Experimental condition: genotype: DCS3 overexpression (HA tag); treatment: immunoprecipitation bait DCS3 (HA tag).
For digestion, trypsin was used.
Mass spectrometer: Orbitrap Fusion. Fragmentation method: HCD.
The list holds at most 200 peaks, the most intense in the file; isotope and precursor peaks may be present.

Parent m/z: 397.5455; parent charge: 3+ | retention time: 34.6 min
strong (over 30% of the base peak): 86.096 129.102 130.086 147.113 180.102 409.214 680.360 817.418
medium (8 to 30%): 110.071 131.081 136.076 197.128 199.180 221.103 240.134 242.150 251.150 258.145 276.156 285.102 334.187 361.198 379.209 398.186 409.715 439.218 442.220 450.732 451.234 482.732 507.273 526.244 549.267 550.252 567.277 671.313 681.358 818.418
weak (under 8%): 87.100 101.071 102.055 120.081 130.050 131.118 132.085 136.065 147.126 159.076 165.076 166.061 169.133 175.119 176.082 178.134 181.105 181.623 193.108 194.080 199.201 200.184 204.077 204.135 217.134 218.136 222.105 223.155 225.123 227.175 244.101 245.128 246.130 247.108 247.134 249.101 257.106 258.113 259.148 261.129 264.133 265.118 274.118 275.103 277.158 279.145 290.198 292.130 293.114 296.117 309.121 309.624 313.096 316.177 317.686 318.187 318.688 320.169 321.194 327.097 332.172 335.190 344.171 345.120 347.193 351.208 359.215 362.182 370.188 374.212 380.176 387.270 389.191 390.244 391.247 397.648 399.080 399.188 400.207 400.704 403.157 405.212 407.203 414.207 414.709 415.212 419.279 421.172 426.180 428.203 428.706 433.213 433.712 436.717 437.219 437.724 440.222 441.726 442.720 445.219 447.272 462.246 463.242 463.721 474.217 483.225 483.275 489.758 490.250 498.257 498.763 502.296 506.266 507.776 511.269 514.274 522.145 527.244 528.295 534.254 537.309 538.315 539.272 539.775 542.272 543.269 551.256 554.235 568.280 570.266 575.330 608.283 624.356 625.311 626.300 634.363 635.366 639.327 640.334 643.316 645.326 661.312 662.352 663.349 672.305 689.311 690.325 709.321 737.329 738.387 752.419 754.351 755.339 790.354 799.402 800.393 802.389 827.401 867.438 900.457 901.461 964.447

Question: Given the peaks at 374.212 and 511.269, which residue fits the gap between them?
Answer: With a residue mass of 137.059, histidine (H) matches the gap of 137.057.

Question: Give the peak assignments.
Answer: 86.10 Imm-L/I, 87.10 Imm-L/I iso1, 101.07 Imm-Q, 102.06 Imm-E, 110.07 Imm-H, 129.10 y1-H2O, 130.09 y1-NH3, 136.08 Imm-Y, 147.11 y1, 199.18 a2, 200.18 a2 iso1, 223.16 int(HL-CO), 227.18 b2, 242.15 int(LQ), 251.15 int(HL), 257.11 int(M[Oxidation]H-CO), 258.15 y2-H2O, 259.15 y2-H2O iso1, 261.13 int(LM[Oxidation]), 264.13 int(QY-CO), 265.12 int(YE-CO), 275.10 int(YE-H2O), 276.16 y2, 277.16 y2 iso1, 285.10 int(M[Oxidation]H), 292.13 int(QY), 293.11 int(YE), 332.17 y5-NH3 2+, 374.21 b3, 379.21 int(HLQ), 398.19 int(LM[Oxidation]H), 399.19 int(LM[Oxidation]H) iso1, 400.21 y6-H2O 2+, 400.70 y6-NH3 2+, 405.21 int(LQY), 409.21 y6 2+, 409.72 y6 2+ iso1, 421.17 int(QYE), 439.22 y3, 440.22 y3 iso1, 447.27 b4-CH4SO, 450.73 y7-CH4SO 2+, 451.23 y7-CH4SO 2+ iso1, 474.22 y7-NH3 2+, 482.73 y7 2+, 483.28 a4, 507.27 y8-CH4SO 2+, 507.78 y8-CH4SO 2+ iso1, 511.27 b4, 526.24 int(M[Oxidation]HLQ), 527.24 int(M[Oxidation]HLQ) iso1, 534.25 int(LQYE), 539.27 y8 2+, 539.78 y8 2+ iso1, 542.27 int(HLQY), 549.27 y4-H2O, 550.25 y4-NH3, 551.26 y4-NH3 iso1, 567.28 y4, 568.28 y4 iso1, 624.36 b5, 662.35 y5-H2O, 680.36 y5, 681.36 y5 iso1, 752.42 b6, 799.40 y6-H2O, 800.39 y6-NH3, 817.42 y6, 818.42 y6 iso1, 900.46 y7-CH4SO, 901.46 y7-CH4SO iso1, 964.45 y7

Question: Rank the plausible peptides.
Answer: LLM[Oxidation]HLQYEK
Certainty: almost certain

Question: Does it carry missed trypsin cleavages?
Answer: No.